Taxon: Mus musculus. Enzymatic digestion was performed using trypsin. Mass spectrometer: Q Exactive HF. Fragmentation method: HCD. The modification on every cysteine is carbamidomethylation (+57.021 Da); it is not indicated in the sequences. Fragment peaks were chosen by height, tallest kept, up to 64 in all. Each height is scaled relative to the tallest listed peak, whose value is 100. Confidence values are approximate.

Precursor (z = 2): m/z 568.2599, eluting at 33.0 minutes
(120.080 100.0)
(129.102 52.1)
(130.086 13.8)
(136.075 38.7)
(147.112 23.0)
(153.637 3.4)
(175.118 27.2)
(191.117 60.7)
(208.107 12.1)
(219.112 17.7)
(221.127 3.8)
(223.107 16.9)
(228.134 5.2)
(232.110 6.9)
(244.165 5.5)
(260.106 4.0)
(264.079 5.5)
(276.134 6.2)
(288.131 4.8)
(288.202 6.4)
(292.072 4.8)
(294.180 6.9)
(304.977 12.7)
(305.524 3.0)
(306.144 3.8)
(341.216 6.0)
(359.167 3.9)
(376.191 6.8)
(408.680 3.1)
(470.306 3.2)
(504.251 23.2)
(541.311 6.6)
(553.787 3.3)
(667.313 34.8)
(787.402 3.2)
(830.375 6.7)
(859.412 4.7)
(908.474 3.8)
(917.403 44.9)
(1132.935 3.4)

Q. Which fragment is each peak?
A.
175.12	y1
376.19	y3
504.25	y4
667.31	y5
830.38	y6
917.40	y7
219.11	b2
306.14	b3
359.17	y3-NH3
288.13	b3-H2O
191.12	a2
120.08	F immonium
136.08	Y immonium

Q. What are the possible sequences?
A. AFSYYQSNR
Est. probability: 0.99